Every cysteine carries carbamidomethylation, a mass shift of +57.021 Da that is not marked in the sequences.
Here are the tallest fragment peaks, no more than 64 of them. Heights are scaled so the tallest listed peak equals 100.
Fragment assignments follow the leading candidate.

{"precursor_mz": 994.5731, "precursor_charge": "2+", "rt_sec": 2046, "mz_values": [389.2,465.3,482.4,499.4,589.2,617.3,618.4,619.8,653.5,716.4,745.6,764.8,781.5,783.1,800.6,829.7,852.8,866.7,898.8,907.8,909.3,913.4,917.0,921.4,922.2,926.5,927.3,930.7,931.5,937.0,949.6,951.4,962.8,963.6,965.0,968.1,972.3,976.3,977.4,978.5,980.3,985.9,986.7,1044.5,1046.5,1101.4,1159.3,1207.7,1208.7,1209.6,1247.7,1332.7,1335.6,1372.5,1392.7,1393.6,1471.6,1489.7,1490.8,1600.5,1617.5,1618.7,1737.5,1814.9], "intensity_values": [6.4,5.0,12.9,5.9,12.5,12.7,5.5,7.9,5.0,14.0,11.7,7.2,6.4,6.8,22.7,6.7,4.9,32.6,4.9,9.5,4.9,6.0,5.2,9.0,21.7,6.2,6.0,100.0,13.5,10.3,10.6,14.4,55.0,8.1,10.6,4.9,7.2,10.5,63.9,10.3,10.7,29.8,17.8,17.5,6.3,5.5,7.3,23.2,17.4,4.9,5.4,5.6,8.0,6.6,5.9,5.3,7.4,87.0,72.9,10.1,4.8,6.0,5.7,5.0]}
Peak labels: 389.2 [y3 +TIR] | 617.3 [y5 +VE] | 716.4 [y6 +V] | 1044.5 [y9 +SQL] | 1207.7 [y10 +Y] | 1392.7 [y12 +GK] | 1489.7 [y13 +P] | 745.6 [y13++] | 866.7 [y15++ +NQ] | 930.7 [y16++ +K] | 499.4 [b4] | 653.5 [b6 +PG] | 781.5 [b7 +K] | 926.5 [b8-H2O] | 800.6 [b14++ or y14-H2O++] | 618.4 [y5 isotope] | 1208.7 [y10 isotope] | 1393.6 [y12 isotope] | 1490.8 [y13 isotope]
Peptide call: KKNQPGKYSQLVVETIR
Probability: 99%
Modified residues: none; Calculated mass: 1987.1215 Da; Mass error: +5.1 ppm; Cleavages seen: 10 of 16; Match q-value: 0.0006; Precursor neutral mass: 1987.132 Da

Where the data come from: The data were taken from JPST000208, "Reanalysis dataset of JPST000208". This one is from Homo sapiens. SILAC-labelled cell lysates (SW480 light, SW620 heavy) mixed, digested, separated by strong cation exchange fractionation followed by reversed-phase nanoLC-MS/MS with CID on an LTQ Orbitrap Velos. Experimental condition: material: cultured cells; health: colorectal cancer; mixed cell lines: SW480 (non-metastatic) and SW620 (metastatic). Proteins were cut into peptides with trypsin. Acquisition was done on LTQ Orbitrap Velos. Fragment tolerance: 0.5 m/z.